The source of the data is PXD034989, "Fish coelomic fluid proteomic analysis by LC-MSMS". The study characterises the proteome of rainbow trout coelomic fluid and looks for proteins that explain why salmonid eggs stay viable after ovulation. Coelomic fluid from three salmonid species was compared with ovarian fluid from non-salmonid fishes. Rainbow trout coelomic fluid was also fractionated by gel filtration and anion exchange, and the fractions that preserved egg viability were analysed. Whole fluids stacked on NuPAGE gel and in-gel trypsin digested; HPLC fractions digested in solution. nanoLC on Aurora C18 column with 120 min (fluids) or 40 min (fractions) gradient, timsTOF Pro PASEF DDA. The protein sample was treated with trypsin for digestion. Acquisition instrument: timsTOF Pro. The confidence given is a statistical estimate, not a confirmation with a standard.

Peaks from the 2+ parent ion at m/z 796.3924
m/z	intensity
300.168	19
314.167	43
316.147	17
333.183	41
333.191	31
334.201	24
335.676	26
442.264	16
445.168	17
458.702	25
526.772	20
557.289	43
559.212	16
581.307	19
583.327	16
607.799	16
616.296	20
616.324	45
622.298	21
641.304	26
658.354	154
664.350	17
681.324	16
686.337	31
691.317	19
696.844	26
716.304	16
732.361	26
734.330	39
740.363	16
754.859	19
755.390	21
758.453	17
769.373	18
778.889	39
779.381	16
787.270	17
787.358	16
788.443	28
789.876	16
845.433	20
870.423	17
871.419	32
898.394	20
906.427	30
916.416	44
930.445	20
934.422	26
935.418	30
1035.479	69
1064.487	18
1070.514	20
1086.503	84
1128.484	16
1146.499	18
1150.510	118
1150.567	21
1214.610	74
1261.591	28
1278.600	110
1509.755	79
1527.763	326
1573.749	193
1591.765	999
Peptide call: EALKDETM(+15.99)PDIWK, probability 99%
Molecular formula: C70H110N16O24S | Mass error: +6.5 ppm | Bonds covered: 7 of 12 | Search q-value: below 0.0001 | Measured neutral mass: 1590.770 Da
Annotated peaks: b(3)+ 314.17, y(2)+ 333.19, b(4)+ 442.26, b(8)-H2O++ 458.70, b(5)+ 557.29, y(5)+ 658.35, b(6)+ 686.34, b(7)-H2O+ 769.37, b(8)-CH4SO+ 870.42, y(7)+ 906.43, b(8)-H2O+ 916.42, b(8)+ 934.42, b(8)+ iso1 935.42, y(8)+ 1035.48, y(9)-CH4SO+ 1086.50, b(10)-H2O+ 1128.48, b(10)+ 1146.50, y(9)+ 1150.51, y(10)-CH4SO+ 1214.61, y(10)-NH3+ 1261.59, y(10)+ 1278.60, precursor+ 1591.77